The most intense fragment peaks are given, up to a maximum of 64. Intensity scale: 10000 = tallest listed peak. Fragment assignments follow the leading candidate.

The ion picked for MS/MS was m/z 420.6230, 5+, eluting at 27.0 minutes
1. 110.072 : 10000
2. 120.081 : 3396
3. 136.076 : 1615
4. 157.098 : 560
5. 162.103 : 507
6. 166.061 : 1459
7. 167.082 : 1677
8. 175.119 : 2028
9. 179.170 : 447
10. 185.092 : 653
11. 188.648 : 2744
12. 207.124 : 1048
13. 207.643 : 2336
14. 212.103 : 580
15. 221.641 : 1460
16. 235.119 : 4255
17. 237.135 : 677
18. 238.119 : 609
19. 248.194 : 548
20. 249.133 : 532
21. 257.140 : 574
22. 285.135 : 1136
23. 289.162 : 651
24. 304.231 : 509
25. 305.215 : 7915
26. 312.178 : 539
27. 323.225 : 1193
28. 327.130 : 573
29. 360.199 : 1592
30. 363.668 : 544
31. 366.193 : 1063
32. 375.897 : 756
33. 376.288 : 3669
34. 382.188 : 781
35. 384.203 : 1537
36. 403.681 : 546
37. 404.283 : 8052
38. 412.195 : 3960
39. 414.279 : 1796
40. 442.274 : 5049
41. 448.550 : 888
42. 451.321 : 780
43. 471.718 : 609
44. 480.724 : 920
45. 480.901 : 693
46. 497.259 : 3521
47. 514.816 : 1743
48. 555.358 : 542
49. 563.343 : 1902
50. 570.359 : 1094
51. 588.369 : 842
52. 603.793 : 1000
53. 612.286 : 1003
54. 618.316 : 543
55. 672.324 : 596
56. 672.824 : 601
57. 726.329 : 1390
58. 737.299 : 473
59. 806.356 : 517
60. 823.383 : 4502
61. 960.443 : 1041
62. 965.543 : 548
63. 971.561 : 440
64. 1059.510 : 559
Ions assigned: immonium H = 110.072, immonium F = 120.081, internal-PS-28 = 157.098, internal-PS-18 = 167.082, y1 = 175.119, internal-PS = 185.092, internal-PH-28 = 207.124, internal-PN = 212.103, internal-PH = 235.119, internal-VH = 237.135, y4^2+ = 249.133, internal-HF-28 = 257.140, internal-HF = 285.135, y2 = 289.162, cleaved tag = 305.215, internal-PND = 327.130, y3 = 360.199, y6^2+ = 363.668, a1 = 376.288, internal-PHF = 382.188, internal-HFV = 384.203, y7-17^2+ = 403.681, b1 = 404.283, y7^2+ = 412.195, y11^3+ = 448.550, y8-18^2+ = 471.718, y8^2+ = 480.724, y12^3+ = 480.901, y4 = 497.259, b3-18 = 570.359, b3 = 588.369, y10^2+ = 603.793, y5 = 612.286, internal-PHFVH = 618.316, y11^2+ = 672.324, y11^2+ iso1 = 672.824, y6 = 726.329, y7-17 = 806.356, y7 = 823.383, y8 = 960.443, y9 = 1059.510
Candidate: [TMTpro]-VPSAPHFVHPNDHANR
Conf.: high, 99%
Not ruled out: none close
Formula: C87[13C]7H140N28[15N]2O25 | Precursor error: +0.2 ppm | Matched intensity: 73% | Bonds covered: 14 of 15 | Protein: Guanine nucleotide-binding protein-like 3-like protein (GNL3L, Q9NVN8) | Position in protein: 40-55 | Species: Homo sapiens | Measured neutral mass: 2098.079 Da | Order not fixed by the main ion series: P2-S3

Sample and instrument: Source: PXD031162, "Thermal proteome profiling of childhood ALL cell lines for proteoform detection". The sample was prepared from Homo sapiens. Sample details: material: cells; health: childhood B cell precursor acute lymphoblastic leukemia; extract: soluble protein after heat treatment; fraction: 55. Enzymatic digestion was performed using trypsin. Fragmentation: HCD; instrument: Q Exactive HF.